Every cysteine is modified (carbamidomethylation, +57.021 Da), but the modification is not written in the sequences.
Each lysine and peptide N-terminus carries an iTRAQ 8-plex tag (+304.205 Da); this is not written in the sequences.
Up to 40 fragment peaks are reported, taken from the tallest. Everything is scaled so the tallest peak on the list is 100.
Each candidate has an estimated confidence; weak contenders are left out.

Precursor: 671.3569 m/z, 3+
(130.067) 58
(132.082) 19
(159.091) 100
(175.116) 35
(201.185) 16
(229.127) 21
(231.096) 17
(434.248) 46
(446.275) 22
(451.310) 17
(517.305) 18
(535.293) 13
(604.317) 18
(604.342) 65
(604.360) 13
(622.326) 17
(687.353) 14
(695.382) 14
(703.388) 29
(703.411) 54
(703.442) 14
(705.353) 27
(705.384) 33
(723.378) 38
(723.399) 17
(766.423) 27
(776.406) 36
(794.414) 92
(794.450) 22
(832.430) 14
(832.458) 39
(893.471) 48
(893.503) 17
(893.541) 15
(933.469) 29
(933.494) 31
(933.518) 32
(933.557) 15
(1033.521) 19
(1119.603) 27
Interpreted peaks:
y1 175.116
y4 446.275
y5 517.305
y6 604.342
y7 703.411
y8 832.458
y9 933.494
b1 434.248
b2 535.293
b3 622.326
b4 723.378
b5 794.414
b6 893.503
y2-NH3 229.127
y13-NH3++ 687.353
b3-H2O 604.317
b4-H2O 705.384
b5-H2O 776.406
a4 695.382
a5 766.423
internal TE 231.096
imm W 159.091
Shortlist:
  ETSTAVWTEVSATVAR (firm, 99%)
Molecular formula: C80[13C]7H142N23[15N]O30; Theoretical neutral mass: 2011.0529 Da; Mass error: -2.0 ppm; Measured neutral mass: 2011.049 Da; Residues whose order the peaks leave open: T13-A15

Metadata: The material is from Felis catus. Sample details: time: 7 days post-infection. The sample was digested using trypsin. Tandem mass spectra were obtained on TripleTOF 5600.